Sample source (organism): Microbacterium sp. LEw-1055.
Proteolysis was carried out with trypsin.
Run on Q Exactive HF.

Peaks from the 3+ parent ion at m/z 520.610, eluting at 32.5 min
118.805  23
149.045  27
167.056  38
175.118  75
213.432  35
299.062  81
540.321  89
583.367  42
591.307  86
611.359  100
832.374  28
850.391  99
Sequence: RQIAAAVGSDTSVER
Match confidence: fairly confident
Modified residues: none
Molecular formula: C63H110N22O24
Monoisotopic mass: 1558.8063 Da
Intensity explained: 72%
Cleavages seen: 5 of 14
Interpreted peaks: y1 at 175.12; b5 at 540.32; a6 at 583.37; y5 at 591.31; b6 at 611.36; y8-18 at 832.37; y8 at 850.39